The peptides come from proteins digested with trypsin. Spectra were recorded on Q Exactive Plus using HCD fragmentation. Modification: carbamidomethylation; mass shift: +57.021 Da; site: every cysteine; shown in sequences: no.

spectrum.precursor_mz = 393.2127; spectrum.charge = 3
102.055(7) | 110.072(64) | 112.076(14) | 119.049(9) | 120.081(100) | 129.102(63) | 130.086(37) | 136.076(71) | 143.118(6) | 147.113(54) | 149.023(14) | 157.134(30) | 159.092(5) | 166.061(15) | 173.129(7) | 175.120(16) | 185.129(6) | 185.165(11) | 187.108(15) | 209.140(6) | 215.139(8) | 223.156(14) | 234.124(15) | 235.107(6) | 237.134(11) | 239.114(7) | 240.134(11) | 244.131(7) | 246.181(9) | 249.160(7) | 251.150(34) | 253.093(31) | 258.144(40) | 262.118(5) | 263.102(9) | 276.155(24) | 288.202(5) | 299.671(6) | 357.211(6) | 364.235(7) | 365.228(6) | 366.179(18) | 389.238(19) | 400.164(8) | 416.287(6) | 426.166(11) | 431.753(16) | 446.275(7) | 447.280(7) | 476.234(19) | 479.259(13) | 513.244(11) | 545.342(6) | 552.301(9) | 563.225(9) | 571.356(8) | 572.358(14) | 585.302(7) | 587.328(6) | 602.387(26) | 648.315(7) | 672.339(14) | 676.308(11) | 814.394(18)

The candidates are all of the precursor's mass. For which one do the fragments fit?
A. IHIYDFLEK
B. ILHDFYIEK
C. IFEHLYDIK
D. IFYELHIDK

B, namely ILHDFYIEK. Matching the b and y ions to the spectrum gives 6 for A, 9 for B, 1 for C and 1 for D.

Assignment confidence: secure, 99%
Matched peaks:
* 102.055 = E immonium
* 110.072 = H immonium
* 120.081 = F immonium
* 129.102 = y1-H2O
* 130.086 = y1-NH3
* 136.076 = Y immonium
* 147.113 = y1
* 223.156 = LH-CO internal
* 235.107 = DF-CO internal
* 240.134 = b4++
* 251.150 = LH internal
* 253.093 = HD internal
* 258.144 = y2-H2O
* 263.102 = DF internal
* 276.155 = y2
* 364.235 = b3
* 366.179 = LHD internal
* 389.238 = y3
* 426.166 = DFY internal
* 476.234 = y7++
* 479.259 = b4
* 513.244 = LHDF internal
* 552.301 = y4
* 563.225 = HDFY internal
* 814.394 = y6